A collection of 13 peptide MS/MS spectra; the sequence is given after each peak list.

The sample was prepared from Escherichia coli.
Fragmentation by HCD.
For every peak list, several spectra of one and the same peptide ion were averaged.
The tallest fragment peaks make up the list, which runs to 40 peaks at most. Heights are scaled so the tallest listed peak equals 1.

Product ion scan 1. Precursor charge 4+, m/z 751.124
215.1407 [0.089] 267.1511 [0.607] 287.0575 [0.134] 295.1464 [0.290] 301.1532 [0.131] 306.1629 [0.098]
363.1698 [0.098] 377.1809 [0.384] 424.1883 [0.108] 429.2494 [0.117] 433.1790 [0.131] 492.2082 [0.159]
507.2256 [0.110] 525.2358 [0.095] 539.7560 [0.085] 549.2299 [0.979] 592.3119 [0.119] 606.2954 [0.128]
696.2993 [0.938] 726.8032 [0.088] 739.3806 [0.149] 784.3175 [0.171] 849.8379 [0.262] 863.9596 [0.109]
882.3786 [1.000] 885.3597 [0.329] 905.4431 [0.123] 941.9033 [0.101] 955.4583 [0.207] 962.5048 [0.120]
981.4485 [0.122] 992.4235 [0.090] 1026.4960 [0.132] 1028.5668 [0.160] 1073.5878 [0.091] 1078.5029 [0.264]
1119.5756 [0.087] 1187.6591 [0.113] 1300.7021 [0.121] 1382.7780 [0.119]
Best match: FFETVNPLKVGKEFASEPVWFGDSDR
Confidence: 90%
Mods: none
Elemental formula: C140H201N33O41
Bond coverage: 10 of 25
Fragment annotation:
215.1407 [0.089][none] 267.1511 [0.607][a2] 287.0575 [0.134][none] 295.1464 [0.290][b2] 301.1532 [0.131][none] 306.1629 [0.098][none]
363.1698 [0.098][none] 377.1809 [0.384][y3] 424.1883 [0.108][b3] 429.2494 [0.117][none] 433.1790 [0.131][y7-NH3++] 492.2082 [0.159][y4]
507.2256 [0.110][b4-H2O] 525.2358 [0.095][b4] 539.7560 [0.085][y9++] 549.2299 [0.979][y5] 592.3119 [0.119][none] 606.2954 [0.128][b5-H2O]
696.2993 [0.938][y6] 726.8032 [0.088][none] 739.3806 [0.149][none] 784.3175 [0.171][none] 849.8379 [0.262][none] 863.9596 [0.109][none]
882.3786 [1.000][y7] 885.3597 [0.329][none] 905.4431 [0.123][none] 941.9033 [0.101][none] 955.4583 [0.207][none] 962.5048 [0.120][b17++]
981.4485 [0.122][y8] 992.4235 [0.090][none] 1026.4960 [0.132][none] 1028.5668 [0.160][none] 1073.5878 [0.091][none] 1078.5029 [0.264][y9]
1119.5756 [0.087][none] 1187.6591 [0.113][none] 1300.7021 [0.121][none] 1382.7780 [0.119][none]

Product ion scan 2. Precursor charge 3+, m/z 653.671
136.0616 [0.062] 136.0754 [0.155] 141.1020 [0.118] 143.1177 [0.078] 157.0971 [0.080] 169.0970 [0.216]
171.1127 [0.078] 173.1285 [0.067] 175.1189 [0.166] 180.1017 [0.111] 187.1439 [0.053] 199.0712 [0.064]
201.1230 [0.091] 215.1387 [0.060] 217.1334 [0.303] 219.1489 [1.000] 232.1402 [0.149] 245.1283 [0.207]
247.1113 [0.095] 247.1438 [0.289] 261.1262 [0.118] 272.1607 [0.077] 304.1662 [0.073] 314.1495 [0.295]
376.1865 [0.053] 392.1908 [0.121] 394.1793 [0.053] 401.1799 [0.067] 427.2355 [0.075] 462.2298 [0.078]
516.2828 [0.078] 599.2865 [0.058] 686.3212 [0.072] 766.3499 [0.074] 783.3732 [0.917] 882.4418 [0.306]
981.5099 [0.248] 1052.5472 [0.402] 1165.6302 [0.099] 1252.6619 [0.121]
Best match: FVESPFSIAVVPSHTEGR
Confidence: 99%
Mods: none
Elemental formula: C89H135N23O27
Bond coverage: 13 of 17
Fragment annotation:
136.0616 [0.062][none] 136.0754 [0.155][none] 141.1020 [0.118][none] 143.1177 [0.078][int. AV-CO] 157.0971 [0.080][none] 169.0970 [0.216][none]
171.1127 [0.078][int. AV] 173.1285 [0.067][int. SI-CO] 175.1189 [0.166][y1] 180.1017 [0.111][none] 187.1439 [0.053][none] 199.0712 [0.064][none]
201.1230 [0.091][int. SI] 215.1387 [0.060][none] 217.1334 [0.303][int. PF-CO] 219.1489 [1.000][a2] 232.1402 [0.149][y2] 245.1283 [0.207][int. PF]
247.1113 [0.095][none] 247.1438 [0.289][b2] 261.1262 [0.118][none] 272.1607 [0.077][int. SIA] 304.1662 [0.073][none] 314.1495 [0.295][none]
376.1865 [0.053][b3] 392.1908 [0.121][y7++] 394.1793 [0.053][none] 401.1799 [0.067][none] 427.2355 [0.075][none] 462.2298 [0.078][y4]
516.2828 [0.078][int. PFSIA] 599.2865 [0.058][y5] 686.3212 [0.072][y6] 766.3499 [0.074][y7-NH3] 783.3732 [0.917][y7] 882.4418 [0.306][y8]
981.5099 [0.248][y9] 1052.5472 [0.402][y10] 1165.6302 [0.099][y11] 1252.6619 [0.121][y12]

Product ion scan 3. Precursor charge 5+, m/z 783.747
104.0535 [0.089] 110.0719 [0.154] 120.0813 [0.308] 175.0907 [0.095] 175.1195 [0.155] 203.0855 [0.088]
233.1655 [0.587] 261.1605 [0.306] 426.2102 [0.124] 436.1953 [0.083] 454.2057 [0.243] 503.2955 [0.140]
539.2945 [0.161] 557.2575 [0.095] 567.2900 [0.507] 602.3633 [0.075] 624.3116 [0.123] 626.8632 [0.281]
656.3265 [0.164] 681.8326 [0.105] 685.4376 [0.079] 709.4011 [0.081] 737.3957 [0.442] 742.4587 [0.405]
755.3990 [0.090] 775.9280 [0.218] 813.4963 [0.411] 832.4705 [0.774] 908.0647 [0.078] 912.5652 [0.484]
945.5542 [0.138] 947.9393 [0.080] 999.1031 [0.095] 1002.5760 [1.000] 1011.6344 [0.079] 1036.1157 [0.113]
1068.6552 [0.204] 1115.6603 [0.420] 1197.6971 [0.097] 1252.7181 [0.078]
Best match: FIMANSQQC[Carbamidomethyl]LGC[Carbamidomethyl]HAC[Carbamidomethyl]EIAC[Carbamidomethyl]VMAHNDEQHVLSQR
Confidence: 90%
Mods: carbamidomethylation on C9, carbamidomethylation on C12, carbamidomethylation on C15 and carbamidomethylation on C19
Elemental formula: C159H252N52O52S6
Bond coverage: 8 of 32
Fragment annotation:
104.0535 [0.089][immonium M] 110.0719 [0.154][immonium H] 120.0813 [0.308][immonium F] 175.0907 [0.095][none] 175.1195 [0.155][y1] 203.0855 [0.088][none]
233.1655 [0.587][a2] 261.1605 [0.306][b2] 426.2102 [0.124][none] 436.1953 [0.083][none] 454.2057 [0.243][none] 503.2955 [0.140][y4]
539.2945 [0.161][none] 557.2575 [0.095][none] 567.2900 [0.507][none] 602.3633 [0.075][y5] 624.3116 [0.123][none] 626.8632 [0.281][none]
656.3265 [0.164][none] 681.8326 [0.105][y11++] 685.4376 [0.079][none] 709.4011 [0.081][none] 737.3957 [0.442][none] 742.4587 [0.405][none]
755.3990 [0.090][none] 775.9280 [0.218][none] 813.4963 [0.411][none] 832.4705 [0.774][none] 908.0647 [0.078][y23+++] 912.5652 [0.484][none]
945.5542 [0.138][none] 947.9393 [0.080][y16++] 999.1031 [0.095][y25+++] 1002.5760 [1.000][none] 1011.6344 [0.079][none] 1036.1157 [0.113][none]
1068.6552 [0.204][none] 1115.6603 [0.420][none] 1197.6971 [0.097][none] 1252.7181 [0.078][none]

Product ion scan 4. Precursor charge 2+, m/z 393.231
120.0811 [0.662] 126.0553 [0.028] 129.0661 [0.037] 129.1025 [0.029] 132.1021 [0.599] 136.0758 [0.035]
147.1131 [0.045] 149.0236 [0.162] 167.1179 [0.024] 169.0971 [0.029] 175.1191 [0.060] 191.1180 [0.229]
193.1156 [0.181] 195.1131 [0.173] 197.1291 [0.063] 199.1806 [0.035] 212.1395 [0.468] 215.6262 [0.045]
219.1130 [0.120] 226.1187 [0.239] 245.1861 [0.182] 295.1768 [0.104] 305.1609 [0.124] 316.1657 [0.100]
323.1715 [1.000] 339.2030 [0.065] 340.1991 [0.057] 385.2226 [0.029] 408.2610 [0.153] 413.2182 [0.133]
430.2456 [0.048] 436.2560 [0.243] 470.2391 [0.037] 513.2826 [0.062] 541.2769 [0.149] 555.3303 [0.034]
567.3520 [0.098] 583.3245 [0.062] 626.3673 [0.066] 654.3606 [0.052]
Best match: FAPPQLL
Confidence: 99%
Mods: none
Elemental formula: C39H60N8O9
Bond coverage: 5 of 6
Fragment annotation:
120.0811 [0.662][immonium F] 126.0553 [0.028][none] 129.0661 [0.037][none] 129.1025 [0.029][none] 132.1021 [0.599][y1] 136.0758 [0.035][none]
147.1131 [0.045][none] 149.0236 [0.162][none] 167.1179 [0.024][none] 169.0971 [0.029][none] 175.1191 [0.060][none] 191.1180 [0.229][a2]
193.1156 [0.181][none] 195.1131 [0.173][none] 197.1291 [0.063][none] 199.1806 [0.035][none] 212.1395 [0.468][none] 215.6262 [0.045][none]
219.1130 [0.120][b2] 226.1187 [0.239][none] 245.1861 [0.182][y2] 295.1768 [0.104][none] 305.1609 [0.124][none] 316.1657 [0.100][b3]
323.1715 [1.000][int. PPQ] 339.2030 [0.065][int. PQL] 340.1991 [0.057][none] 385.2226 [0.029][a4] 408.2610 [0.153][none] 413.2182 [0.133][b4]
430.2456 [0.048][none] 436.2560 [0.243][int. PPQL] 470.2391 [0.037][none] 513.2826 [0.062][a5] 541.2769 [0.149][b5] 555.3303 [0.034][none]
567.3520 [0.098][y5] 583.3245 [0.062][none] 626.3673 [0.066][a6] 654.3606 [0.052][b6]

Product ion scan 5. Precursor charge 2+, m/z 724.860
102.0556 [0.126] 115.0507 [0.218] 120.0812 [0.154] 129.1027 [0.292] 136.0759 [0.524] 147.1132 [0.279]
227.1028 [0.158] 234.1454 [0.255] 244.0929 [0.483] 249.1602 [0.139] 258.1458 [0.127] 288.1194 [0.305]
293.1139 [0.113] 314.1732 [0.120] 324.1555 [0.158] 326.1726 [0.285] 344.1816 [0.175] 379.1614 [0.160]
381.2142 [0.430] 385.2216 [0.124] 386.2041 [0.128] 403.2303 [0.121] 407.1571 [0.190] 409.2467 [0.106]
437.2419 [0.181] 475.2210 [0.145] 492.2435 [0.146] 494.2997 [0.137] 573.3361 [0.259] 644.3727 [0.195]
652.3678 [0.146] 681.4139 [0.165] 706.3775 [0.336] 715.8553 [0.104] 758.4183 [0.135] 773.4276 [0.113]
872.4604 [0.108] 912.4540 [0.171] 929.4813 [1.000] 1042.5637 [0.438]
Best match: GGEYLGNNAGLQQK
Confidence: 99%
Mods: none
Elemental formula: C61H97N19O22
Bond coverage: 10 of 13
Fragment annotation:
102.0556 [0.126][immonium E] 115.0507 [0.218][b2] 120.0812 [0.154][none] 129.1027 [0.292][y1-H2O] 136.0759 [0.524][immonium Y] 147.1132 [0.279][y1]
227.1028 [0.158][none] 234.1454 [0.255][none] 244.0929 [0.483][b3] 249.1602 [0.139][none] 258.1458 [0.127][y2-NH3] 288.1194 [0.305][none]
293.1139 [0.113][int. EY] 314.1732 [0.120][none] 324.1555 [0.158][none] 326.1726 [0.285][none] 344.1816 [0.175][none] 379.1614 [0.160][a4]
381.2142 [0.430][none] 385.2216 [0.124][y3-H2O] 386.2041 [0.128][y3-NH3] 403.2303 [0.121][y3] 407.1571 [0.190][b4] 409.2467 [0.106][none]
437.2419 [0.181][none] 475.2210 [0.145][none] 492.2435 [0.146][none] 494.2997 [0.137][none] 573.3361 [0.259][y5] 644.3727 [0.195][y6]
652.3678 [0.146][none] 681.4139 [0.165][none] 706.3775 [0.336][none] 715.8553 [0.104][prec-H2O++] 758.4183 [0.135][y7] 773.4276 [0.113][none]
872.4604 [0.108][y8] 912.4540 [0.171][y9-NH3] 929.4813 [1.000][y9] 1042.5637 [0.438][y10]

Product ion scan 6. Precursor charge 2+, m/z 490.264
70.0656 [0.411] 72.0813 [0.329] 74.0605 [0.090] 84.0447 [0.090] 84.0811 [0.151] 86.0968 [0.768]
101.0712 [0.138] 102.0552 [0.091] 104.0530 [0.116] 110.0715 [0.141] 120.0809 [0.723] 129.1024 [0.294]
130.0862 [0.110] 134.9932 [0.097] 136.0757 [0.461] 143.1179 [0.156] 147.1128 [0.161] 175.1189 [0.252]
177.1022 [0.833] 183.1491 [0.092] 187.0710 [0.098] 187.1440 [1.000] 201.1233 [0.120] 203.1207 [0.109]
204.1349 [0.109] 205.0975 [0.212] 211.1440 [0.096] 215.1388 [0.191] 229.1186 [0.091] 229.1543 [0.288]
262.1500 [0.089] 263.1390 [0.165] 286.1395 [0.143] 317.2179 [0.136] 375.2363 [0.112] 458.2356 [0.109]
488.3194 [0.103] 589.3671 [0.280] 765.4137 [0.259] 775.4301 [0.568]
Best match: GFGETLLSR
Confidence: 99%
Mods: none
Elemental formula: C43H70N12O14
Bond coverage: 6 of 8
Fragment annotation:
70.0656 [0.411][none] 72.0813 [0.329][none] 74.0605 [0.090][immonium T] 84.0447 [0.090][immonium E-H2O] 84.0811 [0.151][none] 86.0968 [0.768][immonium L/I]
101.0712 [0.138][none] 102.0552 [0.091][immonium E] 104.0530 [0.116][none] 110.0715 [0.141][none] 120.0809 [0.723][immonium F] 129.1024 [0.294][none]
130.0862 [0.110][none] 134.9932 [0.097][none] 136.0757 [0.461][none] 143.1179 [0.156][none] 147.1128 [0.161][none] 175.1189 [0.252][y1]
177.1022 [0.833][a2] 183.1491 [0.092][none] 187.0710 [0.098][int. GE] 187.1440 [1.000][int. TL-CO] 201.1233 [0.120][int. LS] 203.1207 [0.109][none]
204.1349 [0.109][none] 205.0975 [0.212][b2] 211.1440 [0.096][none] 215.1388 [0.191][int. TL] 229.1186 [0.091][none] 229.1543 [0.288][none]
262.1500 [0.089][y2] 263.1390 [0.165][none] 286.1395 [0.143][none] 317.2179 [0.136][none] 375.2363 [0.112][y3] 458.2356 [0.109][none]
488.3194 [0.103][y4] 589.3671 [0.280][y5] 765.4137 [0.259][none] 775.4301 [0.568][y7]

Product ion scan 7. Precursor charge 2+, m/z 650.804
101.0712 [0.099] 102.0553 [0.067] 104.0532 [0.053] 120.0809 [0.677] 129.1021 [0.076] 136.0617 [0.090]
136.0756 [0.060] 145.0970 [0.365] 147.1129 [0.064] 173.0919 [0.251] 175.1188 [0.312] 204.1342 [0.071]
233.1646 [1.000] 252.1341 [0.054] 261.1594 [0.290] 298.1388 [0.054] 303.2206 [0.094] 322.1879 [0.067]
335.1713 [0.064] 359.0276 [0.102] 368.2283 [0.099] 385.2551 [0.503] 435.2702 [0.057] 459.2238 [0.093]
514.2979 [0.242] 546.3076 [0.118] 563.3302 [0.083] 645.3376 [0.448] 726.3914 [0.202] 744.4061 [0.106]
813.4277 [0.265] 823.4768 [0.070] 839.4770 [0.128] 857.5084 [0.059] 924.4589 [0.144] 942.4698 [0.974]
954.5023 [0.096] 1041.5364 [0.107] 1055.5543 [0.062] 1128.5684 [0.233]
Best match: FIES[Phospho]VMEPLR
Confidence: 99%
Mods: phosphorylation on S4
Elemental formula: C55H90N13O19PS
Bond coverage: 6 of 9
Fragment annotation:
101.0712 [0.099][none] 102.0553 [0.067][immonium E] 104.0532 [0.053][immonium M] 120.0809 [0.677][immonium F] 129.1021 [0.076][none] 136.0617 [0.090][none]
136.0756 [0.060][none] 145.0970 [0.365][none] 147.1129 [0.064][none] 173.0919 [0.251][none] 175.1188 [0.312][y1] 204.1342 [0.071][none]
233.1646 [1.000][a2] 252.1341 [0.054][none] 261.1594 [0.290][b2] 298.1388 [0.054][none] 303.2206 [0.094][none] 322.1879 [0.067][none]
335.1713 [0.064][none] 359.0276 [0.102][none] 368.2283 [0.099][y3-NH3] 385.2551 [0.503][y3] 435.2702 [0.057][none] 459.2238 [0.093][b4-H3PO4]
514.2979 [0.242][y4] 546.3076 [0.118][none] 563.3302 [0.083][none] 645.3376 [0.448][y5] 726.3914 [0.202][y6-H2O] 744.4061 [0.106][y6]
813.4277 [0.265][y7-H3PO4] 823.4768 [0.070][none] 839.4770 [0.128][none] 857.5084 [0.059][none] 924.4589 [0.144][none] 942.4698 [0.974][y8-H3PO4]
954.5023 [0.096][none] 1041.5364 [0.107][none] 1055.5543 [0.062][y9-H3PO4] 1128.5684 [0.233][none]

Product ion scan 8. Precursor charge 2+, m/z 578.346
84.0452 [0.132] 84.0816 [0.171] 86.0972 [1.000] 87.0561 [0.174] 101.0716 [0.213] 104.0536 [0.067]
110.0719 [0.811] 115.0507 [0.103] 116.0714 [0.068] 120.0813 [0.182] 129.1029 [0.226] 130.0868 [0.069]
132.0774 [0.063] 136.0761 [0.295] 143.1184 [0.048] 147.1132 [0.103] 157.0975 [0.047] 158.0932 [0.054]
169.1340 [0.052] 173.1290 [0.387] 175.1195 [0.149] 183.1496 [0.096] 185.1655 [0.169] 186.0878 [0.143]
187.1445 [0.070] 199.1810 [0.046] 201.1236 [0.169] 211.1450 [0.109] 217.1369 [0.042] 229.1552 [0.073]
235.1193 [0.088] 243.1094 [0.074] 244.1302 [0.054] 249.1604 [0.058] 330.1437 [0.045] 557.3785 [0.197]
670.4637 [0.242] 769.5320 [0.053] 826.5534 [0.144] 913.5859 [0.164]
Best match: GGQSGVIGLIVR
Confidence: 99%
Mods: none
Elemental formula: C50H90N16O15
Bond coverage: 7 of 11
Fragment annotation:
84.0452 [0.132][immonium Q-NH3] 84.0816 [0.171][none] 86.0972 [1.000][immonium L/I] 87.0561 [0.174][a2] 101.0716 [0.213][immonium Q] 104.0536 [0.067][none]
110.0719 [0.811][none] 115.0507 [0.103][b2] 116.0714 [0.068][none] 120.0813 [0.182][none] 129.1029 [0.226][none] 130.0868 [0.069][none]
132.0774 [0.063][none] 136.0761 [0.295][none] 143.1184 [0.048][none] 147.1132 [0.103][none] 157.0975 [0.047][none] 158.0932 [0.054][y1-NH3]
169.1340 [0.052][none] 173.1290 [0.387][none] 175.1195 [0.149][y1] 183.1496 [0.096][none] 185.1655 [0.169][none] 186.0878 [0.143][none]
187.1445 [0.070][none] 199.1810 [0.046][none] 201.1236 [0.169][none] 211.1450 [0.109][none] 217.1369 [0.042][none] 229.1552 [0.073][none]
235.1193 [0.088][none] 243.1094 [0.074][b3] 244.1302 [0.054][int. SGV] 249.1604 [0.058][none] 330.1437 [0.045][b4] 557.3785 [0.197][y5]
670.4637 [0.242][y6] 769.5320 [0.053][y7] 826.5534 [0.144][y8] 913.5859 [0.164][y9]

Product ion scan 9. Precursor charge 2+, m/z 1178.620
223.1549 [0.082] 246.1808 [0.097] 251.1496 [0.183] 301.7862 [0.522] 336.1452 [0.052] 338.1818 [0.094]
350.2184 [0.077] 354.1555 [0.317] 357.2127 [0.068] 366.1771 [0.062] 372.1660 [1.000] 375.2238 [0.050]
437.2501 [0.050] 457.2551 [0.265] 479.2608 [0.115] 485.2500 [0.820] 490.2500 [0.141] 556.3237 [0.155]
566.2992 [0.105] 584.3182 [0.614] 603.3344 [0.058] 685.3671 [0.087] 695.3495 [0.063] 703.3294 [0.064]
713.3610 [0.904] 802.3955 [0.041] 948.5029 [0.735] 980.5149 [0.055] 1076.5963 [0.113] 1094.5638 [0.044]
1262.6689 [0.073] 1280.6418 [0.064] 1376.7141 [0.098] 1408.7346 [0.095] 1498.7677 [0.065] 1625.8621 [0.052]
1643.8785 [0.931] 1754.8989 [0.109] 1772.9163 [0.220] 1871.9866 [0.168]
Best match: FSHLVEPGLNWKPTFIDEVK
Confidence: 99%
Mods: none
Elemental formula: C112H166N26O30
Bond coverage: 12 of 19
Fragment annotation:
223.1549 [0.082][int. HL-CO] 246.1808 [0.097][y2] 251.1496 [0.183][int. HL] 301.7862 [0.522][none] 336.1452 [0.052][none] 338.1818 [0.094][int. SHL]
350.2184 [0.077][int. HLV] 354.1555 [0.317][b3-H2O] 357.2127 [0.068][y3-H2O] 366.1771 [0.062][none] 372.1660 [1.000][b3] 375.2238 [0.050][y3]
437.2501 [0.050][int. SHLV] 457.2551 [0.265][a4] 479.2608 [0.115][int. HLVE] 485.2500 [0.820][b4] 490.2500 [0.141][y4] 556.3237 [0.155][a5]
566.2992 [0.105][none] 584.3182 [0.614][b5] 603.3344 [0.058][y5] 685.3671 [0.087][a6] 695.3495 [0.063][b6-H2O] 703.3294 [0.064][int. PTFIDE]
713.3610 [0.904][b6] 802.3955 [0.041][none] 948.5029 [0.735][y8] 980.5149 [0.055][b9] 1076.5963 [0.113][y9] 1094.5638 [0.044][b10]
1262.6689 [0.073][y10] 1280.6418 [0.064][b11] 1376.7141 [0.098][y11] 1408.7346 [0.095][b12] 1498.7677 [0.065][none] 1625.8621 [0.052][y14-H2O]
1643.8785 [0.931][y14] 1754.8989 [0.109][y15-H2O] 1772.9163 [0.220][y15] 1871.9866 [0.168][y16]

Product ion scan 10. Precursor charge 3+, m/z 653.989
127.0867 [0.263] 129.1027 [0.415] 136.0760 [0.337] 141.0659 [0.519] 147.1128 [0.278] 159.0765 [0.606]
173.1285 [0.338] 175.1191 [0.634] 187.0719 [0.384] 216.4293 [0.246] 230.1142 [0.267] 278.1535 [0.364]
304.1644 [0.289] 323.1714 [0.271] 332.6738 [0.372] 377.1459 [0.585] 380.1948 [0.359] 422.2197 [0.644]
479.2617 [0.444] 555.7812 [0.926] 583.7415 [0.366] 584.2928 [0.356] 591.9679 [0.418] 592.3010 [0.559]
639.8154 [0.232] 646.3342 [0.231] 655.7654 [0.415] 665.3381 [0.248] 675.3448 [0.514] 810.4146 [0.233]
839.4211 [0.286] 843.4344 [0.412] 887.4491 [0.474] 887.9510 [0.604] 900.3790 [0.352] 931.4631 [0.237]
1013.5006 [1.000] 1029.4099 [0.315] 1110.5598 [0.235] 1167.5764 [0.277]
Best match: GEPGAVGQPGPPGPSGEEGKR
Confidence: 90%
Mods: none
Elemental formula: C82H130N26O30
Bond coverage: 7 of 20
Fragment annotation:
127.0867 [0.263][none] 129.1027 [0.415][none] 136.0760 [0.337][none] 141.0659 [0.519][none] 147.1128 [0.278][none] 159.0765 [0.606][a2]
173.1285 [0.338][none] 175.1191 [0.634][y1] 187.0719 [0.384][b2] 216.4293 [0.246][none] 230.1142 [0.267][none] 278.1535 [0.364][none]
304.1644 [0.289][none] 323.1714 [0.271][none] 332.6738 [0.372][none] 377.1459 [0.585][none] 380.1948 [0.359][int. QPGP] 422.2197 [0.644][none]
479.2617 [0.444][none] 555.7812 [0.926][y11++] 583.7415 [0.366][none] 584.2928 [0.356][y12++] 591.9679 [0.418][y19+++] 592.3010 [0.559][y19+++ 13C]
639.8154 [0.232][none] 646.3342 [0.231][none] 655.7654 [0.415][none] 665.3381 [0.248][none] 675.3448 [0.514][y6] 810.4146 [0.233][y17++]
839.4211 [0.286][none] 843.4344 [0.412][none] 887.4491 [0.474][y19++] 887.9510 [0.604][y19++ 13C] 900.3790 [0.352][none] 931.4631 [0.237][none]
1013.5006 [1.000][y10] 1029.4099 [0.315][none] 1110.5598 [0.235][y11] 1167.5764 [0.277][y12]

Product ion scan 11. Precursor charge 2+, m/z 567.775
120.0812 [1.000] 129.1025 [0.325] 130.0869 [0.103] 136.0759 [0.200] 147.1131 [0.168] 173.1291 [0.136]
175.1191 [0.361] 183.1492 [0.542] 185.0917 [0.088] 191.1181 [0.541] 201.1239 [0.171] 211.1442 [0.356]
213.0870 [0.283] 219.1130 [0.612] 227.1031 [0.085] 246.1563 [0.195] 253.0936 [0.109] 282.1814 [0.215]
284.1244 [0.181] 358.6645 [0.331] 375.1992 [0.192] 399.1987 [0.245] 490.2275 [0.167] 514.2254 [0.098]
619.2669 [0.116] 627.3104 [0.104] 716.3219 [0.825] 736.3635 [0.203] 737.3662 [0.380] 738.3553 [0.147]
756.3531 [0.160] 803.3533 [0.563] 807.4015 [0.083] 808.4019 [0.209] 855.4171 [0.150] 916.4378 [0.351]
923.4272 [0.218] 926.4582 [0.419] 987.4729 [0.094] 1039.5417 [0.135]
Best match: FALSPEDEAR
Confidence: 99%
Mods: none
Elemental formula: C49H75N13O18
Bond coverage: 9 of 9
Fragment annotation:
120.0812 [1.000][immonium F] 129.1025 [0.325][none] 130.0869 [0.103][none] 136.0759 [0.200][none] 147.1131 [0.168][none] 173.1291 [0.136][int. LS-CO]
175.1191 [0.361][y1] 183.1492 [0.542][none] 185.0917 [0.088][int. SP] 191.1181 [0.541][a2] 201.1239 [0.171][int. LS] 211.1442 [0.356][none]
213.0870 [0.283][none] 219.1130 [0.612][b2] 227.1031 [0.085][int. PE] 246.1563 [0.195][y2] 253.0936 [0.109][none] 282.1814 [0.215][none]
284.1244 [0.181][none] 358.6645 [0.331][y6++] 375.1992 [0.192][y3] 399.1987 [0.245][none] 490.2275 [0.167][y4] 514.2254 [0.098][none]
619.2669 [0.116][y5] 627.3104 [0.104][b6-H2O] 716.3219 [0.825][y6] 736.3635 [0.203][none] 737.3662 [0.380][none] 738.3553 [0.147][none]
756.3531 [0.160][none] 803.3533 [0.563][y7] 807.4015 [0.083][none] 808.4019 [0.209][none] 855.4171 [0.150][none] 916.4378 [0.351][y8]
923.4272 [0.218][none] 926.4582 [0.419][none] 987.4729 [0.094][y9] 1039.5417 [0.135][none]

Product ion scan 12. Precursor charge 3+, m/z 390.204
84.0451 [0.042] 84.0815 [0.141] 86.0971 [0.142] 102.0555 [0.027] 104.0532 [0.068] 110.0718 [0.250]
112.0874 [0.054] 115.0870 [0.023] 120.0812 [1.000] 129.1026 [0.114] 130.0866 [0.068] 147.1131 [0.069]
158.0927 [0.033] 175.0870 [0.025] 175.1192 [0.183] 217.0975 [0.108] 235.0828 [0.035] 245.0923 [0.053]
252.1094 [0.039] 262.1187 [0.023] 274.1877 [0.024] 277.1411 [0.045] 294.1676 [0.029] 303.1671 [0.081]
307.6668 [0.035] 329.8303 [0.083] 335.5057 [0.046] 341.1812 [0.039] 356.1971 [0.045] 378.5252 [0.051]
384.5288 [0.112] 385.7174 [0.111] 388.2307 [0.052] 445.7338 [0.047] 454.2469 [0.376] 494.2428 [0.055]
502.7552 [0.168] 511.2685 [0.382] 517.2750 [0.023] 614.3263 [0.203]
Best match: FNHRPENVR
Confidence: 99%
Mods: none
Elemental formula: C50H77N19O14
Bond coverage: 8 of 8
Fragment annotation:
84.0451 [0.042][immonium E-H2O] 84.0815 [0.141][none] 86.0971 [0.142][none] 102.0555 [0.027][immonium E] 104.0532 [0.068][none] 110.0718 [0.250][immonium H]
112.0874 [0.054][immonium R-NH3] 115.0870 [0.023][none] 120.0812 [1.000][immonium F] 129.1026 [0.114][none] 130.0866 [0.068][none] 147.1131 [0.069][none]
158.0927 [0.033][y1-NH3] 175.0870 [0.025][none] 175.1192 [0.183][y1] 217.0975 [0.108][none] 235.0828 [0.035][none] 245.0923 [0.053][b2-NH3]
252.1094 [0.039][int. NH] 262.1187 [0.023][b2] 274.1877 [0.024][y2] 277.1411 [0.045][none] 294.1676 [0.029][int. HR] 303.1671 [0.081][y7+++]
307.6668 [0.035][y5++] 329.8303 [0.083][none] 335.5057 [0.046][none] 341.1812 [0.039][y8+++] 356.1971 [0.045][none] 378.5252 [0.051][none]
384.5288 [0.112][prec-NH3+++] 385.7174 [0.111][y6++] 388.2307 [0.052][y3] 445.7338 [0.047][y7-NH3++] 454.2469 [0.376][y7++] 494.2428 [0.055][none]
502.7552 [0.168][y8-NH3++] 511.2685 [0.382][y8++] 517.2750 [0.023][y4] 614.3263 [0.203][y5]

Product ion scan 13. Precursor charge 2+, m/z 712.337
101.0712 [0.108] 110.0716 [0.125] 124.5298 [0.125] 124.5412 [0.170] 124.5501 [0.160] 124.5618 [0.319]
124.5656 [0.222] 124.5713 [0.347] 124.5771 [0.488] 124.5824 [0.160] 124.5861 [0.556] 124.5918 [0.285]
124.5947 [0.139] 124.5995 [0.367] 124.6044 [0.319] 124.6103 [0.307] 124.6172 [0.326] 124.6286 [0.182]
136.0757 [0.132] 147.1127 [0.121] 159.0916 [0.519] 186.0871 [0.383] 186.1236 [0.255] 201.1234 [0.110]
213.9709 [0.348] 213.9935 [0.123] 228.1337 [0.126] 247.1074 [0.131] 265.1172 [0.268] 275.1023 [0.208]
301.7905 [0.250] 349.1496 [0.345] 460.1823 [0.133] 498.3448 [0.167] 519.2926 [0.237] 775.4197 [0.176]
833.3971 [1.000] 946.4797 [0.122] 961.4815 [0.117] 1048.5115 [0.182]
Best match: EYGQLPGC[Carbamidomethyl]PAGFK
Confidence: 90%
Mods: carbamidomethylation on C8
Elemental formula: C64H94N16O19S
Bond coverage: 4 of 12
Fragment annotation:
101.0712 [0.108][immonium Q] 110.0716 [0.125][none] 124.5298 [0.125][none] 124.5412 [0.170][none] 124.5501 [0.160][none] 124.5618 [0.319][none]
124.5656 [0.222][none] 124.5713 [0.347][none] 124.5771 [0.488][none] 124.5824 [0.160][none] 124.5861 [0.556][none] 124.5918 [0.285][none]
124.5947 [0.139][none] 124.5995 [0.367][none] 124.6044 [0.319][none] 124.6103 [0.307][none] 124.6172 [0.326][none] 124.6286 [0.182][none]
136.0757 [0.132][immonium Y] 147.1127 [0.121][y1] 159.0916 [0.519][none] 186.0871 [0.383][none] 186.1236 [0.255][none] 201.1234 [0.110][none]
213.9709 [0.348][none] 213.9935 [0.123][none] 228.1337 [0.126][none] 247.1074 [0.131][none] 265.1172 [0.268][a2] 275.1023 [0.208][b2-H2O]
301.7905 [0.250][none] 349.1496 [0.345][int. YGQ] 460.1823 [0.133][b4-H2O] 498.3448 [0.167][none] 519.2926 [0.237][y5] 775.4197 [0.176][none]
833.3971 [1.000][y8] 946.4797 [0.122][y9] 961.4815 [0.117][none] 1048.5115 [0.182][none]